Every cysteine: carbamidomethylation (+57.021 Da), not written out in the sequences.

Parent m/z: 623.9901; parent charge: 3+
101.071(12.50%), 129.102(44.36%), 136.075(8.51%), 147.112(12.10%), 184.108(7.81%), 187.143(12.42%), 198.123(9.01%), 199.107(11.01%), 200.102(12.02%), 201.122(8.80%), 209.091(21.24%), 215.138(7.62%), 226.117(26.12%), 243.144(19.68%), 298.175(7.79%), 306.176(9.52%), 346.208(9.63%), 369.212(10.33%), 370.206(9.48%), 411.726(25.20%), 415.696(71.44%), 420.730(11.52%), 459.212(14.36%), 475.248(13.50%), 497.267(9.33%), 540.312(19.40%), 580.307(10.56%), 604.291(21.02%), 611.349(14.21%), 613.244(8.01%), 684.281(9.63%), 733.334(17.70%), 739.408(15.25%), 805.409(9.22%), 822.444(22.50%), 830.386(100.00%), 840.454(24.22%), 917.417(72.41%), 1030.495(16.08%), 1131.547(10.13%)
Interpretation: NKPTVAQTLSPEEEQAK
Confidence: almost certain
Formula: C79H132N22O30
Theoretical neutral mass: 1868.9480 Da
Mass error: +0.3 ppm
Matched intensity: 93%
Backbone bonds with an ion: 12 of 16
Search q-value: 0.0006
From protein: Vacuolar protein sorting-associated protein 35 (vps35, Q54C24)
Protein positions: 5-21
Species: Dictyostelium discoideum
Interpreted peaks: 147.112 y1, 346.208 y3, 475.248 y4, 604.291 y5, 733.334 y6, 830.386 y7, 415.696 y7++, 917.417 y8, 459.212 y8++, 1030.495 y9, 1131.547 y10, 243.144 b2, 540.312 b5, 611.349 b6, 306.176 b6++, 739.408 b7, 370.206 b7++, 840.454 b8, 420.730 b8++, 129.102 y1-H2O, 201.122 y2-NH3, 805.409 y15-H2O++, 226.117 b2-NH3, 822.444 b8-H2O, 411.726 b8-H2O++, 187.143 internal-TL-CO, 199.107 internal-PT, 200.102 internal-AQ, 215.138 internal-TL, 298.175 internal-PTV, 369.212 internal-PTVA, 497.267 internal-PTVAQ, 613.244 internal-PEEEQ, 684.281 internal-PEEEQA, 101.071 Q immonium

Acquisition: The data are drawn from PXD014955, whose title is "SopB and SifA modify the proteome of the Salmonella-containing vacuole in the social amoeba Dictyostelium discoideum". The study covers Dictyostelium discoideum and Salmonella enterica subsp. enterica serovar Typhimurium str. 14028S. Sample details: fraction: gel slice 4. The peptides come from proteins digested with trypsin. Spectra were acquired by HCD fragmentation; the instrument was Q Exactive.